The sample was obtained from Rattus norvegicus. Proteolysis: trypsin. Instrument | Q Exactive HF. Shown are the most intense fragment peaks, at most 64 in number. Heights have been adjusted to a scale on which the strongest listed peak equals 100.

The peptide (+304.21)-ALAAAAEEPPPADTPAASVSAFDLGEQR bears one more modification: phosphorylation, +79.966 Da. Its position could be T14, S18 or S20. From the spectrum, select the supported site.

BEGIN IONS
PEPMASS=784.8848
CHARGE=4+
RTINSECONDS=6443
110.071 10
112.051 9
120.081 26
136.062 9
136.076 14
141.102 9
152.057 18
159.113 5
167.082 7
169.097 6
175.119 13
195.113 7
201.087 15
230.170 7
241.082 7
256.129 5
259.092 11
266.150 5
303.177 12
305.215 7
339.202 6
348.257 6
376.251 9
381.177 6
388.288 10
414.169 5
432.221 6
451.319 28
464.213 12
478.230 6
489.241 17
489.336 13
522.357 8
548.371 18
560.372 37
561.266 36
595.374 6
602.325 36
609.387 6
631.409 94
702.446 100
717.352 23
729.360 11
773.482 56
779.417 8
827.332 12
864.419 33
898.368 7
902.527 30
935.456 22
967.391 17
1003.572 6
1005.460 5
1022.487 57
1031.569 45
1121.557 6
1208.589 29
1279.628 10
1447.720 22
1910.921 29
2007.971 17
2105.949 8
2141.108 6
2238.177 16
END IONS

The peptide is (+304.21)-ALAAAAEEPPPADT(+79.97)PAASVSAFDLGEQR; the site is T14. Modification at T14 explains y11 at 1208.589, y12 at 1279.628 and y14 at 1447.720; modification at S18 does not. Take y9 at 1022.487, y11 at 1208.589 and y14 at 1447.720: this evidence fits T14 and not S20.

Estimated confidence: 0.99
Peak identities: Imm-F (120.08), int. PA-CO (141.10), int. PA (169.10), y1 (175.12), int. PP (195.11), int. AE (201.09), int. EE-H2O (241.08), int. EE (259.09), int. PPA (266.15), y2 (303.18), tag ion (305.22), a1 (348.26), b1 (376.25), int. PPAD (381.18), y3 (432.22), int. PPPAD (478.23), y4 (489.24), b2 (489.34), b3 (560.37), y5 (602.33), b4 (631.41), b5 (702.45), y6 (717.35), b6 (773.48), y7 (864.42), b7 (902.53), y8 (935.46), a8 (1003.57), y9-NH3 (1005.46), y9 (1022.49), b8 (1031.57), y10 (1121.56), y11 (1208.59), y12 (1279.63), y14 (1447.72), b17-H2O (1910.92), y20-H3PO4 (2007.97), y20 (2105.95)